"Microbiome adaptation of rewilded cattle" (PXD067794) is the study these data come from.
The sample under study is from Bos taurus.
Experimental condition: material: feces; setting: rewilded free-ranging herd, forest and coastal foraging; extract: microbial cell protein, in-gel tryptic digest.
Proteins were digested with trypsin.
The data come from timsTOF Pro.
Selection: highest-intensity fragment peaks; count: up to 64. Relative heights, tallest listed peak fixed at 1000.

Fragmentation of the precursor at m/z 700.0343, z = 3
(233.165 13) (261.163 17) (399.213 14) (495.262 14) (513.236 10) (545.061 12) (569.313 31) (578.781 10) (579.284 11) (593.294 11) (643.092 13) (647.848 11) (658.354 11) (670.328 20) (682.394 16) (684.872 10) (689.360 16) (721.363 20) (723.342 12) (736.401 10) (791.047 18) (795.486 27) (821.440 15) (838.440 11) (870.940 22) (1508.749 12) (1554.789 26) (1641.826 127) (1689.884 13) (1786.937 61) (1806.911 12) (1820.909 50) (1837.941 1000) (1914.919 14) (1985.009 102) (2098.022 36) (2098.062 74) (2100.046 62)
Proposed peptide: IFPVSGESGSDVQLLAVSHR [very high]
Mods: none | Calculated mass: 2097.0855 Da | Precursor error: -2.1 ppm | Intensity explained: 77% | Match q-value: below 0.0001
Peak labels:
(233.165 13)[a2] (261.163 17)[b2] (399.213 14)[y3] (495.262 14)[n/a] (513.236 10)[n/a] (545.061 12)[n/a] (569.313 31)[y5] (578.781 10)[n/a] (579.284 11)[n/a] (593.294 11)[n/a] (643.092 13)[n/a] (647.848 11)[n/a] (658.354 11)[n/a] (670.328 20)[n/a] (682.394 16)[y6] (684.872 10)[y13^2] (689.360 16)[n/a] (721.363 20)[n/a] (723.342 12)[n/a] (736.401 10)[n/a] (791.047 18)[n/a] (795.486 27)[y7] (821.440 15)[n/a] (838.440 11)[n/a] (870.940 22)[y17^2] (1508.749 12)[n/a] (1554.789 26)[y15] (1641.826 127)[y16] (1689.884 13)[n/a] (1786.937 61)[b18] (1806.911 12)[n/a] (1820.909 50)[y18-NH3] (1837.941 1000)[y18] (1914.919 14)[n/a] (1985.009 102)[y19] (2098.022 36)[n/a] (2098.062 74)[n/a] (2100.046 62)[n/a]